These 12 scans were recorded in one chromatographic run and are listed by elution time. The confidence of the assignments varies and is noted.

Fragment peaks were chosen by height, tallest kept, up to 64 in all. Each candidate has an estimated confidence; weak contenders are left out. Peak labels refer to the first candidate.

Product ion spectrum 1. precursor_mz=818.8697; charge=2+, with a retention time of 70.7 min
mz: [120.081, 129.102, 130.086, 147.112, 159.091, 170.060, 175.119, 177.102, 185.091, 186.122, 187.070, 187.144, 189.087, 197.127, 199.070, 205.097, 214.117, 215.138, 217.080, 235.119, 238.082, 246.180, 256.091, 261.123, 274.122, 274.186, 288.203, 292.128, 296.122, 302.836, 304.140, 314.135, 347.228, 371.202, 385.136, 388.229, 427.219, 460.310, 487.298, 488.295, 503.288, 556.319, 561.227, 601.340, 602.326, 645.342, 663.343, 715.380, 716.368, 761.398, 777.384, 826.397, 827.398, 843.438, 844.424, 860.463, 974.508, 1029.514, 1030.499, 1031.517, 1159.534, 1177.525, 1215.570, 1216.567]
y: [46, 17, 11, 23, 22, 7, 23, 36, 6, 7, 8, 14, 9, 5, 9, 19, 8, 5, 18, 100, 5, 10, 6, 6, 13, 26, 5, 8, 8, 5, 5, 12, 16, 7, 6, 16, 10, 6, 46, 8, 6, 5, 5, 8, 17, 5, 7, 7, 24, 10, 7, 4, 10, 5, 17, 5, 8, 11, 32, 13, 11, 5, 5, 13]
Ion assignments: y1 = 175.12, y2 = 274.19, y3 = 388.23, y4 = 487.30, y5 = 602.33, y6 = 716.37, y7 = 844.42, y8 = 1030.50, y9 = 1159.53, y10 = 1216.57, b2 = 205.10, b3 = 292.13, y3-NH3 = 371.20, y7-NH3 = 827.40, b3-H2O = 274.12, a2 = 177.10, int. VN-CO = 186.12, int. EG = 187.07, int. SE-CO = 189.09, int. SE-H2O = 199.07, int. VN = 214.12, int. SE = 217.08, imm F = 120.08, imm W = 159.09
Putative peptide: GFSEGEWQNN[Deamidated]VNVR
Estimated confidence: 85%
Alternatives: GFSEGEWQN[Deamidated]NVNVR (15%)
Theoretical neutral mass: 1635.7277 Da
Error: -1.8 ppm
Explained intensity: 52%
Backbone bonds with an ion: 12 of 13
From protein: Formate acetyltransferase (pflB, B4EV98)
Taxon: Proteus mirabilis
Order taken from the database: G1-F2

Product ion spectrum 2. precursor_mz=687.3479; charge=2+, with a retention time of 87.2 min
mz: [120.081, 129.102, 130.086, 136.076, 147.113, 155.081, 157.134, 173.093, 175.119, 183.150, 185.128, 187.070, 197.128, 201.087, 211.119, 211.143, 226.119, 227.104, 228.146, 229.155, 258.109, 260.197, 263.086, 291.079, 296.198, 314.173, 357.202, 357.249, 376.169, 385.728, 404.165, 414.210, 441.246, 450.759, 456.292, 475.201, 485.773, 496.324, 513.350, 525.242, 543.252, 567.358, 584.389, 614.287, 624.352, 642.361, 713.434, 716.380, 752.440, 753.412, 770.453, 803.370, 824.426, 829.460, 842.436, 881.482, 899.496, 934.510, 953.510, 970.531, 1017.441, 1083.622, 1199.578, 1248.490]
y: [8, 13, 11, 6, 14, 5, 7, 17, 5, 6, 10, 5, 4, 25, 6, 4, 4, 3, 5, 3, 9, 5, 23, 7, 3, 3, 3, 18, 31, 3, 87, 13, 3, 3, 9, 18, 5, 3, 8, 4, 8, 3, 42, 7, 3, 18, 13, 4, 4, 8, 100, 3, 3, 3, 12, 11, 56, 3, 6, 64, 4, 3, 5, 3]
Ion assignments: y1 = 147.11, y2 = 260.20, y3 = 357.25, y4 = 513.35, y5 = 584.39, y6 = 713.43, y7 = 770.45, y7++ = 385.73, y8 = 899.50, y9 = 970.53, y9++ = 485.77, y10 = 1083.62, b2 = 291.08, b3 = 404.17, b4 = 475.20, b9 = 1017.44, b11++ = 614.29, y1-H2O = 129.10, y1-NH3 = 130.09, y4-NH3 = 496.32, y5-NH3 = 567.36, y7-H2O = 752.44, y8-H2O = 881.48, y8-H2O++ = 441.25, y9-NH3 = 953.51, a2 = 263.09, a3 = 376.17, int. IA-CO = 157.13, int. AE-CO = 173.09, int. PL-CO = 183.15, int. IA = 185.13, int. EG = 187.07, int. AE = 201.09, int. PL = 211.14, int. AR = 228.15, int. AEG = 258.11, int. IAE = 314.17, int. GEAR = 414.21, imm F = 120.08
Putative peptide: C[Pyro-carbamidomethyl]FIAEGEARPLK
Estimated confidence: 75%
Alternatives: anything else (25%)

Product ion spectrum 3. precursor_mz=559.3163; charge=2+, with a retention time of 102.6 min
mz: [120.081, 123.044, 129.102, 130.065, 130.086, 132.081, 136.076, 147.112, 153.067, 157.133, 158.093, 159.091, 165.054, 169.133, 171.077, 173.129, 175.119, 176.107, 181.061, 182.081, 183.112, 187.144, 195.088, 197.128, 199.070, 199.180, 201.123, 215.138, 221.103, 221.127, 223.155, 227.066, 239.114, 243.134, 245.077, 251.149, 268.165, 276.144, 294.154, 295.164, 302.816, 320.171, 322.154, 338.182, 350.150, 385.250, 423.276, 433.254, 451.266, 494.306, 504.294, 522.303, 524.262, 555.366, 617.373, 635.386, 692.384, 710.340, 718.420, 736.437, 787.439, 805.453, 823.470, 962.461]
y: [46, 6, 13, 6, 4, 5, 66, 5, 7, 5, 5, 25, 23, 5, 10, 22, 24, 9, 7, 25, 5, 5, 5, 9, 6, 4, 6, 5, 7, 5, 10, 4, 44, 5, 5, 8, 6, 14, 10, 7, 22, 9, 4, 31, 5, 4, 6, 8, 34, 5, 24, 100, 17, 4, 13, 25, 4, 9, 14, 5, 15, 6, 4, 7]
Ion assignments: y1 = 182.08, y2 = 295.16, b2 = 239.11, b3 = 338.18, b4 = 451.27, b5 = 522.30, b6 = 635.39, b7 = 736.44, b8 = 823.47, b2-H2O = 221.10, b3-H2O = 320.17, b4-H2O = 433.25, b5-H2O = 504.29, b6-H2O = 617.37, b7-H2O = 718.42, b8-H2O = 805.45, a5 = 494.31, int. TV-CO = 173.13, int. TV-H2O = 183.11, int. LT-CO = 187.14, int. LT-H2O = 197.13, int. TV = 201.12, int. LT = 215.14, imm Y = 136.08
Putative peptide: HTVIALTSIY
Estimated confidence: 99%
Alternatives: none in contention
Theoretical neutral mass: 1116.6179 Da
Error: +0.1 ppm
Explained intensity: 56%
Backbone bonds with an ion: 8 of 9
From protein: Small ribosomal subunit protein uS13 (rpsM, B4F1K6)
Taxon: Proteus mirabilis
Order taken from the database: H1-T2

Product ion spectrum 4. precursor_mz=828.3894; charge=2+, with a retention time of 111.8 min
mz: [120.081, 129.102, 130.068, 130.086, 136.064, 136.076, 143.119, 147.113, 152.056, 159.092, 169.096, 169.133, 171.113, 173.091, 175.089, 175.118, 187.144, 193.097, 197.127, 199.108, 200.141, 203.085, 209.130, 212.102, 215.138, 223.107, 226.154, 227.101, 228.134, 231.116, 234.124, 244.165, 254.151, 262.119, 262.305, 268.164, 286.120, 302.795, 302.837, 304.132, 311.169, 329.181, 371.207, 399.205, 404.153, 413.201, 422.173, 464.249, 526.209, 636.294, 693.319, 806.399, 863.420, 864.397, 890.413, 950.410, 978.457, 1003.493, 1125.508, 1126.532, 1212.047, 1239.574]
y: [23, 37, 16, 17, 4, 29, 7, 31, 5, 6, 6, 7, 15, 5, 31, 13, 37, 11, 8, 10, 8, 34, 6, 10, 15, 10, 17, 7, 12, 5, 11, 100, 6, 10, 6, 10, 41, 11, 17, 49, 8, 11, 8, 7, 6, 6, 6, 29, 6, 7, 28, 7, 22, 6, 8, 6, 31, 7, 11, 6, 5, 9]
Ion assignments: y1 = 147.11, y2 = 244.17, y4 = 464.25, y6 = 636.29, y7 = 693.32, y8 = 806.40, y9 = 863.42, y10 = 978.46, y11 = 1125.51, y12 = 1239.57, b2 = 203.09, b3 = 304.13, y1-H2O = 129.10, y1-NH3 = 130.09, y2-H2O = 226.15, b3-H2O = 286.12, b4-H2O = 399.21, a2 = 175.09, int. GI-CO = 143.12, int. GI = 171.11, int. AT = 173.09, int. TL-CO = 187.14, int. TL-H2O = 197.13, int. LN-CO = 200.14, int. TL = 215.14, int. LN = 228.13, int. NF-CO = 234.12, int. NF = 262.12, int. TLN-H2O = 311.17, int. TLN = 329.18, imm F = 120.08, imm Y = 136.08
Putative peptide: MATLNFN[Deamidated]GIGGDGYPK
Estimated confidence: 99%
Alternatives: none in contention
Theoretical neutral mass: 1654.7661 Da
Error: -1.1 ppm
Explained intensity: 75%
Backbone bonds with an ion: 12 of 15
From protein: Protein UshA [includes: UDP-sugar hydrolase and 5'-nucleotidase] (ushA, B4F1P5)
Taxon: Proteus mirabilis
Order taken from the database: M1-A2, G11-D12, G13-Y14

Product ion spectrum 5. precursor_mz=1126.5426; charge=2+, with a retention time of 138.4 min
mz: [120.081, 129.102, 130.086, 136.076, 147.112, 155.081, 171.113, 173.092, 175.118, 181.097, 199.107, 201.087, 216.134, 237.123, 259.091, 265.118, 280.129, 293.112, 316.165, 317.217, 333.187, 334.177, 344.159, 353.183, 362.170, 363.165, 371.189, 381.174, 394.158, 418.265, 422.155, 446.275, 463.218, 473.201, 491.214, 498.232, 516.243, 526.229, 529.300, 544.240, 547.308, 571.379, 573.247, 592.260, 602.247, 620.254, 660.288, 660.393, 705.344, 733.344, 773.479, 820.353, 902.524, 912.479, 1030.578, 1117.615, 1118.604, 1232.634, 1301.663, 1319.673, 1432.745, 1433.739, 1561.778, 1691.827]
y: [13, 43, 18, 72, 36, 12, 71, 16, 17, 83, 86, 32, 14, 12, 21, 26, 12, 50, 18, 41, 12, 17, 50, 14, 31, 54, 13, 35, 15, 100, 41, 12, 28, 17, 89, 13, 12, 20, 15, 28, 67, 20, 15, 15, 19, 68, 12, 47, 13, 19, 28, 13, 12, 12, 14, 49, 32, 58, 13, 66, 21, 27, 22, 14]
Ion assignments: y1 = 147.11, y3 = 317.22, y4 = 418.27, y5 = 547.31, y6 = 660.39, y7 = 773.48, y8 = 902.52, y9 = 1030.58, y10 = 1117.62, y11 = 1232.63, y12 = 1319.67, y13 = 1432.75, y14 = 1561.78, b2 = 201.09, y1-H2O = 129.10, y1-NH3 = 130.09, y5-H2O = 529.30, y12-H2O = 1301.66, b3-H2O = 280.13, b4-H2O = 381.17, b5-H2O = 544.24, a2 = 173.09, int. GI = 171.11, int. PT-H2O = 181.10, int. PT = 199.11, int. TY-CO = 237.12, int. EE = 259.09, int. TY = 265.12, int. YE = 293.11, int. PTY-H2O = 344.16, int. QEL-H2O = 353.18, int. PTY = 362.17, int. QEL = 371.19, int. TYE = 394.16, int. YEE = 422.16, int. PTYE = 491.21, int. PTYEE = 620.25, int. PTYEEL = 733.34, imm Y = 136.08, y13 13C = 1433.74
Putative peptide: EAPTYEELSN[Deamidated]SQELLETGIK
Estimated confidence: 98%
Alternatives: none in contention
Theoretical neutral mass: 2251.0744 Da
Error: -1.6 ppm
Explained intensity: 79%
Backbone bonds with an ion: 14 of 19
From protein: ATP synthase subunit beta (atpD, B4F0E7)
Taxon: Proteus mirabilis
Order taken from the database: E1-A2, P3-E6, G18-I19

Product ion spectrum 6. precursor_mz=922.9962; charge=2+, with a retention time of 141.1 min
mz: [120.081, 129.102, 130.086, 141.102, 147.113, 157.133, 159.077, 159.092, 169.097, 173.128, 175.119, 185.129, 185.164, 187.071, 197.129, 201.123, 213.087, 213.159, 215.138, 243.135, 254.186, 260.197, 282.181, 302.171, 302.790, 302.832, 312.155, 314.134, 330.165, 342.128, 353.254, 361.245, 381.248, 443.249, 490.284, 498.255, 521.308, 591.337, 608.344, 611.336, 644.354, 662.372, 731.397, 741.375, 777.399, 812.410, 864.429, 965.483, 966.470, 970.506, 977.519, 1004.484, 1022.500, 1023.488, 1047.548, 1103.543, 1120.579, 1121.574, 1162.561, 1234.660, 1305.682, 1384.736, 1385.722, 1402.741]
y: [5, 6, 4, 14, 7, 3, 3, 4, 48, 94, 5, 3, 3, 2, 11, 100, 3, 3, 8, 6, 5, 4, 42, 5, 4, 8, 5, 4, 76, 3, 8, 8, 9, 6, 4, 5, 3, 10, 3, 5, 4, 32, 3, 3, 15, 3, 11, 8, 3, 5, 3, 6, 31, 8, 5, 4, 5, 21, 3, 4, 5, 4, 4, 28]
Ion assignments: y1 = 147.11, y2 = 260.20, y3 = 361.25, y4 = 490.28, y5 = 591.34, y6 = 662.37, y7 = 777.40, y8 = 864.43, y9 = 965.48, y10 = 1022.50, y11 = 1121.57, y12 = 1234.66, y13 = 1305.68, y14 = 1402.74, b2 = 201.12, b3 = 330.17, b4 = 443.25, b6 = 611.34, y1-H2O = 129.10, y1-NH3 = 130.09, y6-H2O = 644.35, y10-H2O = 1004.48, y14-H2O = 1384.74, y14-NH3 = 1385.72, b3-H2O = 312.16, a2 = 173.13, a3 = 302.17, int. PA-CO = 141.10, int. AI-CO = 157.13, int. GT = 159.08, int. PA = 169.10, int. AI = 185.13, int. IV-CO = 185.16, int. N[Deamidated]A = 187.07, int. TI-H2O = 197.13, int. IV = 213.16, int. TI = 215.14, int. LE = 243.14, int. IPA = 282.18, int. PAIV = 381.25
Putative peptide: SLEIPAIVGTSN[Deamidated]ATETIK
Estimated confidence: 99%
Alternatives: none in contention
Theoretical neutral mass: 1843.9779 Da
Error: -0.0 ppm
Explained intensity: 86%
Backbone bonds with an ion: 16 of 17
From protein: Phosphoenolpyruvate-protein phosphotransferase (ptsI, B4EZR7)
Taxon: Proteus mirabilis
Order taken from the database: S1-L2

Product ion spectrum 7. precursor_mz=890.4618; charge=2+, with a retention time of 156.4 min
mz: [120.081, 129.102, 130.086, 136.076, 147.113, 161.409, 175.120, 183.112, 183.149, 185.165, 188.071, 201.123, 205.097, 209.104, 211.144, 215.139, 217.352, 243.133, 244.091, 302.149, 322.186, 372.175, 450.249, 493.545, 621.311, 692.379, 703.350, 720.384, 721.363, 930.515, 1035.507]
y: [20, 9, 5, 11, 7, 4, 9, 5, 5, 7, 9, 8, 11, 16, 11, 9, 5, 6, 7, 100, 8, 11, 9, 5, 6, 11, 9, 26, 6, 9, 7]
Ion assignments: y1 = 205.10, y2 = 302.15, b2 = 209.10, b3 = 322.19, b4 = 450.25, b6 = 621.31, b7 = 720.38, b9 = 930.52, b7-NH3 = 703.35, a7 = 692.38, int. PL-CO = 183.15, int. PL = 211.14, imm F = 120.08
Putative peptide: HALQGNVPLIGFSGSPW
Estimated confidence: 99%
Alternatives: none in contention
Theoretical neutral mass: 1778.9104 Da
Error: -0.8 ppm
Explained intensity: 65%
Backbone bonds with an ion: 8 of 16
From protein: Uroporphyrinogen decarboxylase (hemE, B4EYT8)
Taxon: Proteus mirabilis
Order taken from the database: H1-A2, G5-N6, P8-L9, I10-S15

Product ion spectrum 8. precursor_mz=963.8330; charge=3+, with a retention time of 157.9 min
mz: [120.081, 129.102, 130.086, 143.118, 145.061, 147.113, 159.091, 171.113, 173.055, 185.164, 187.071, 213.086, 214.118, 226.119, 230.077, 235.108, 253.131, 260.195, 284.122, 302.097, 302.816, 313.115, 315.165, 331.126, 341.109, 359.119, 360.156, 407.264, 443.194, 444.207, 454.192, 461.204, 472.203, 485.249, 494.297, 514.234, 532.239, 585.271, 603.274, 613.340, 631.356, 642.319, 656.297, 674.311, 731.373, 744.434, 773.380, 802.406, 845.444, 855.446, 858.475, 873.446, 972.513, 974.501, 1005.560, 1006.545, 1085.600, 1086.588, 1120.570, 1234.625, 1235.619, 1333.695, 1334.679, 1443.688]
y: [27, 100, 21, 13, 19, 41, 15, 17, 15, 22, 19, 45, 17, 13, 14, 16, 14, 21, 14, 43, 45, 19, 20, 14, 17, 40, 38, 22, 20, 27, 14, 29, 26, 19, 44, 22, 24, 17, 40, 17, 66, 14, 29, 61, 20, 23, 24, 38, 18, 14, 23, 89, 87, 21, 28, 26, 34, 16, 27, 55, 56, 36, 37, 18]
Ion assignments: y1 = 147.11, y2 = 260.20, y3 = 407.26, y4 = 494.30, y5 = 631.36, y6 = 744.43, y7 = 858.48, y8 = 1005.56, y9 = 1120.57, y10 = 1234.63, y11 = 1333.70, b7 = 731.37, b8 = 802.41, b9 = 873.45, b10 = 972.51, b11 = 1085.60, b15 = 1443.69, y1-H2O = 129.10, y1-NH3 = 130.09, y5-H2O = 613.34, b6-H2O = 642.32, b9-H2O = 855.45, int. AV-CO = 143.12, int. GN[Deamidated]-CO = 145.06, int. AV = 171.11, int. GN[Deamidated] = 173.06, int. GE = 187.07, int. PD = 213.09, int. VN = 214.12, int. ND = 230.08, int. SF = 235.11, int. APD = 284.12, int. N[Deamidated]GE = 302.10, int. TAAA = 315.17, int. GN[Deamidated]GE = 359.12, int. PDF = 360.16, int. PDFT = 461.20, int. LHSF = 485.25, int. PDFTA = 532.24, int. PDFTAA = 603.27, imm F = 120.08, y10 13C = 1235.62
Putative peptide: KAPDFTAAAVLGN[Deamidated]GEIVNDFNLHSFIK
Estimated confidence: 90%
Alternatives: none in contention
Theoretical neutral mass: 2888.4709 Da
Error: +2.2 ppm
Explained intensity: 73%
Backbone bonds with an ion: 17 of 26
From protein: Thioredoxin peroxidase (ahpC, B4EU10)
Taxon: Proteus mirabilis
Order taken from the database: K1-A7, G12-E15

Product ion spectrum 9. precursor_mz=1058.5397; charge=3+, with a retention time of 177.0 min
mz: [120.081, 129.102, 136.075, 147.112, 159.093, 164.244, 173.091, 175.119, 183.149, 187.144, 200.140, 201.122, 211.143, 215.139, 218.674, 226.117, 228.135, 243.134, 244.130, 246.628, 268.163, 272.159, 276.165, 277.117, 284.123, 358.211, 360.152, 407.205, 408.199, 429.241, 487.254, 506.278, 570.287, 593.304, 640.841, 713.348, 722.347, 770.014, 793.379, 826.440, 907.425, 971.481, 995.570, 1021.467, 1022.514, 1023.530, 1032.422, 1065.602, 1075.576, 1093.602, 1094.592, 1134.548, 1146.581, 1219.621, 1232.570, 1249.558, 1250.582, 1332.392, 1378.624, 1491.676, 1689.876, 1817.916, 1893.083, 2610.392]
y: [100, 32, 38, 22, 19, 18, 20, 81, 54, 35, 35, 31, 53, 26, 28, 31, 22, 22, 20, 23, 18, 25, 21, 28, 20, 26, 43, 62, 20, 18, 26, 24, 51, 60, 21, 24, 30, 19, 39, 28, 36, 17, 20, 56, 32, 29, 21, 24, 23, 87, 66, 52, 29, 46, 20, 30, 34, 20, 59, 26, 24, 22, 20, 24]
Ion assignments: y1 = 175.12, y2 = 276.17, y3 = 407.21, y4 = 506.28, y5 = 593.30, y6 = 722.35, y7 = 793.38, y8 = 907.43, y9 = 1021.47, y10 = 1134.55, y11 = 1249.56, y12 = 1378.62, b7 = 713.35, b8 = 826.44, b11 = 1093.60, y11-NH3 = 1232.57, b11-H2O = 1075.58, a2 = 173.09, a11 = 1065.60, int. PVA = 268.16, int. PLF = 358.21, int. PLFE = 487.25, imm F = 120.08
Putative peptide: EAGADIRLPVAPLFETLEDLNNAESVMTR selected as M+2
Estimated confidence: 99%
Alternatives: none in contention
Theoretical neutral mass: 3170.5918 Da
Explained intensity: 44%
Backbone bonds with an ion: 15 of 28
From protein: Phosphoenolpyruvate carboxylase (ppc, B4F183)
Taxon: Proteus mirabilis
Order taken from the database: E1-R7, P9-A11, P12-L17

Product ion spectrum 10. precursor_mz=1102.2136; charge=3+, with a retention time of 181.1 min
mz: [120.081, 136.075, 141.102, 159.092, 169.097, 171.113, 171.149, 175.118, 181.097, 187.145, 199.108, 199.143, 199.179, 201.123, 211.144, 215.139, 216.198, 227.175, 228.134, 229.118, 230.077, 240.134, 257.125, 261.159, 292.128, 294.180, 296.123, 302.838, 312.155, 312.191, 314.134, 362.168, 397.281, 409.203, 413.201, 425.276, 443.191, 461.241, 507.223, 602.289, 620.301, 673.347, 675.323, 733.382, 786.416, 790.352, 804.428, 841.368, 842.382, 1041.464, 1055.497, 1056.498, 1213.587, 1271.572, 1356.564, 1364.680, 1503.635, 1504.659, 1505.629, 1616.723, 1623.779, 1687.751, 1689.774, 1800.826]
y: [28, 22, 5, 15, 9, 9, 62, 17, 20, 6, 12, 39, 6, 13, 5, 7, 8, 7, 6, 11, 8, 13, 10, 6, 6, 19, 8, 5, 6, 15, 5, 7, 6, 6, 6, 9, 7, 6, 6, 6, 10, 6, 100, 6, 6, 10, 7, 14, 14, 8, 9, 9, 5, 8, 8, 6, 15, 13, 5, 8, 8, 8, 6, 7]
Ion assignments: y1 = 175.12, y6 = 675.32, y7 = 790.35, y9 = 1041.46, y11 = 1356.56, y12 = 1503.64, y13 = 1616.72, y14 = 1687.75, y15 = 1800.83, b2 = 199.14, b4 = 461.24, a2 = 171.15, int. PT-CO = 171.11, int. PT-H2O = 181.10, int. TL-CO = 187.15, int. PT = 199.11, int. LI-CO = 199.18, int. IS = 201.12, int. TL = 215.14, int. LI = 227.18, int. QQ = 257.13, int. IF = 261.16, int. YQ = 292.13, int. PTL-H2O = 294.18, int. DPT-H2O = 296.12, int. PTL = 312.19, int. DPT = 314.13, int. VFD = 362.17, int. PTLI = 425.28, imm F = 120.08, imm Y = 136.08, imm W = 159.09
Putative peptide: VVFDPTLISYQQLLAIFWENHDPSQGMR
Estimated confidence: 90%
Alternatives: none in contention
Theoretical neutral mass: 3303.6387 Da
Error: -6.0 ppm
Explained intensity: 68%
Backbone bonds with an ion: 11 of 27
From protein: Peptide methionine sulfoxide reductase MsrA (msrA, B4F290)
Taxon: Proteus mirabilis
Order taken from the database: F3-D4, P5-L13, W18-E19, N20-H21, P23-M27

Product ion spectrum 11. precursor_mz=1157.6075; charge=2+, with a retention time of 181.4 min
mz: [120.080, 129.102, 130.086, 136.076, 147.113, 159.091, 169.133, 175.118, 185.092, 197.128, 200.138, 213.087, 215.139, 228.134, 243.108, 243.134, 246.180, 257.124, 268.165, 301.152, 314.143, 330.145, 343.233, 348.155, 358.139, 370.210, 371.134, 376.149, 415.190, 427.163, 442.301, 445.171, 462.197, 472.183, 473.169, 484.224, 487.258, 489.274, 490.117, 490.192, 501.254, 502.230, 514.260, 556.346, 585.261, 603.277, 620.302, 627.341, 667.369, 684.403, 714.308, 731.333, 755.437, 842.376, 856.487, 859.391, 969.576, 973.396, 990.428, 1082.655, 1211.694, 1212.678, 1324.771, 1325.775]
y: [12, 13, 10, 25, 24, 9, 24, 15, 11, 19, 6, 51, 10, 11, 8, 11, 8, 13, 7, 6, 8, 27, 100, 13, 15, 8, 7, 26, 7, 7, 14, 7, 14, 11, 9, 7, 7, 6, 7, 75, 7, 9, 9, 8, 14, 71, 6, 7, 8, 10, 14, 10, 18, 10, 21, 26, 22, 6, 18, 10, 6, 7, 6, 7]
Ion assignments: y1 = 147.11, y2 = 246.18, y3 = 343.23, y4 = 442.30, y5 = 556.35, y6 = 684.40, y7 = 755.44, y8 = 856.49, y9 = 969.58, y10 = 1082.66, y11 = 1211.69, y12 = 1324.77, b2 = 213.09, b3 = 376.15, b4 = 490.19, b5 = 603.28, b6 = 731.33, b7 = 859.39, b8 = 990.43, y1-H2O = 129.10, y1-NH3 = 130.09, y6-NH3 = 667.37, b3-H2O = 358.14, b4-H2O = 472.18, b4-NH3 = 473.17, b5-H2O = 585.26, b6-NH3 = 714.31, a2 = 185.09, a3 = 348.16, a4 = 462.20, int. VP-CO = 169.13, int. VP = 197.13, int. NL-CO = 200.14, int. LT = 215.14, int. NL = 228.13, int. QN = 243.11, int. LE = 243.13, int. QQ = 257.12, int. TAQ = 301.15, int. AQN = 314.14, int. LQQ = 370.21, int. TAQN = 415.19, int. MLEI = 487.26, int. QMLE = 502.23, imm Y = 136.08, y12 13C = 1325.78
Putative peptide: [Delta:H(2)C(2)]-EGYNLQQMLEILTAQNVPVK
Estimated confidence: 90%
Alternatives: none in contention
Theoretical neutral mass: 2313.2039 Da
Error: -1.5 ppm
Explained intensity: 84%
Backbone bonds with an ion: 18 of 19
From protein: Protein YchN (PMI0134, B4EU72)
Taxon: Proteus mirabilis
Order taken from the database: E1-G2

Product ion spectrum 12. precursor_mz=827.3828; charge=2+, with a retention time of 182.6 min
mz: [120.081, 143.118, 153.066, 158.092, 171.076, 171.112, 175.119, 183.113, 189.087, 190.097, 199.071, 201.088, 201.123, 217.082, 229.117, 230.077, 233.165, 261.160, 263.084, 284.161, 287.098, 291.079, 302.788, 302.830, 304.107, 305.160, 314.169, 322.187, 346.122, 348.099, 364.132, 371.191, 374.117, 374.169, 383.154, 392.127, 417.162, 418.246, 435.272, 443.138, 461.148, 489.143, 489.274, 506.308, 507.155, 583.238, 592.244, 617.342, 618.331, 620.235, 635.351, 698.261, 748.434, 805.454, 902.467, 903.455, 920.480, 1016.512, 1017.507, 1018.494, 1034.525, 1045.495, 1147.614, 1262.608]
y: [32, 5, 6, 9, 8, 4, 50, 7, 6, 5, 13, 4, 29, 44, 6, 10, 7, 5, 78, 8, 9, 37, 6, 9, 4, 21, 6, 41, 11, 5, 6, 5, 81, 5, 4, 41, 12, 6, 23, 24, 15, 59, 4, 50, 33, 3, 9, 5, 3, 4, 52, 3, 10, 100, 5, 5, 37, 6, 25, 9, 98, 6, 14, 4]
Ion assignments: y1 = 175.12, y2 = 322.19, y3 = 435.27, y4 = 506.31, y5 = 635.35, y6 = 748.43, y7 = 805.45, y8 = 920.48, y9 = 1034.53, y10 = 1147.61, b2 = 291.08, b3 = 392.13, b4 = 507.16, b5 = 620.24, y1-NH3 = 158.09, y2-NH3 = 305.16, y3-NH3 = 418.25, y5-H2O = 617.34, y8-H2O = 902.47, y8-NH3 = 903.46, y9-H2O = 1016.51, y9-NH3 = 1017.51, b3-H2O = 374.12, b4-H2O = 489.14, a2 = 263.08, a3 = 364.13, a5 = 592.24, int. GI-CO = 143.12, int. GI = 171.11, int. TD-CO = 189.09, int. TD-H2O = 199.07, int. EA = 201.09, int. DI-CO = 201.12, int. TD = 217.08, int. DI = 229.12, int. ND = 230.08, int. LF-CO = 233.17, int. LF = 261.16, int. NDG = 287.10, int. IEA = 314.17, int. GIEA = 371.19, imm F = 120.08
Putative peptide: C[Pyro-carbamidomethyl]FTDINDGIEALFR
Estimated confidence: 75%
Alternatives: anything else (25%)

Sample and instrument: The study's record names Candida albicans and Proteus mirabilis HI4320. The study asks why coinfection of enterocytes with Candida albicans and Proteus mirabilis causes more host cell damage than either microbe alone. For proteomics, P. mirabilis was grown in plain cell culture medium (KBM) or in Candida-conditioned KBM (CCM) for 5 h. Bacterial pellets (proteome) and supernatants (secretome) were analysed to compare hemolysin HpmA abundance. The sample: strain: HI4320; medium: KBM cell culture medium; treatment: none (unconditioned medium); time: 5 h. The proteins were cleaved with trypsin. Note that the instrument was Q Exactive HF.